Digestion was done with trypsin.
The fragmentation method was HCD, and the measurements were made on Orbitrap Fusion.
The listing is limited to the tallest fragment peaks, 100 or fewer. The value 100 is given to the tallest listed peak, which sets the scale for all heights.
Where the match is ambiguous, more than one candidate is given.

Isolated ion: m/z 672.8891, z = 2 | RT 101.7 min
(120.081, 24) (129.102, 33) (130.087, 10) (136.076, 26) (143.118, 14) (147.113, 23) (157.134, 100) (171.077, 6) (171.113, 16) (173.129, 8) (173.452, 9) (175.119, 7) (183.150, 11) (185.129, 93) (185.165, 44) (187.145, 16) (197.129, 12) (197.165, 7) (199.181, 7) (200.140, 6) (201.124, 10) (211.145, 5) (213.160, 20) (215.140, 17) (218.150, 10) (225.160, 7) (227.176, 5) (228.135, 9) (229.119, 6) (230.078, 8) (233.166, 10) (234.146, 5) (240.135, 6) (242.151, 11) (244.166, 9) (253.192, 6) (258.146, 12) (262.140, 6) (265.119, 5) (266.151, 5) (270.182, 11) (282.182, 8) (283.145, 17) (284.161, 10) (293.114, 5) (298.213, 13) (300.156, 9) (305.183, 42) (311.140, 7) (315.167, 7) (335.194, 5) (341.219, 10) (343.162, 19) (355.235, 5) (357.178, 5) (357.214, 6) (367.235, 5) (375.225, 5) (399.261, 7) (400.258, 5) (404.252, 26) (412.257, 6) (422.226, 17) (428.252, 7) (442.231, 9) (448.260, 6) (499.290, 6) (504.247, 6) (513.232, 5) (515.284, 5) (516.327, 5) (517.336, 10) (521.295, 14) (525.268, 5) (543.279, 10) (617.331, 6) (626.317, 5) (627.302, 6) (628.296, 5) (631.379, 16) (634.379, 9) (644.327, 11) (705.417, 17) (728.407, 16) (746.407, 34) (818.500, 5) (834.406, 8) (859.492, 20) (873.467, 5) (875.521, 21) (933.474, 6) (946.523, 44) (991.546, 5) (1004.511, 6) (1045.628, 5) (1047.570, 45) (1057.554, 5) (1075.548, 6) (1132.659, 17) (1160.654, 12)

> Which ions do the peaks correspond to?
147.113,y1
218.150,y2
305.183,y3
404.252,y4
517.336,y5
631.379,y6
746.407,y7
859.492,y8
946.523,y9
1047.570,y10
1160.654,y11
185.129,b2
298.213,b3
399.261,b4
129.102,y1-H2O
130.087,y1-NH3
200.140,y2-H2O
201.124,y2-NH3
515.284,y10-H2O²⁺
157.134,a2
185.165,int LV-CO
187.145,int LT-CO
197.129,int LT-H2O
199.181,int LL-CO
213.160,int LV
215.140,int LT
227.176,int LL
228.135,int NL
229.119,int ID
230.078,int DN
240.135,int VSA-H2O
258.146,int VSA
343.162,int IDN
442.231,int DNLV

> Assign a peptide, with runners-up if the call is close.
{"ALLTSIDNLVSAK": 0.99}
Probably mixed in: GLVAAVEAADAMVK [z=2] - b2 171.113, b3 270.182, b4 341.219, b5 412.257, y4 448.260, y8 834.406, y9 933.474, y10 1004.511, y11 1075.548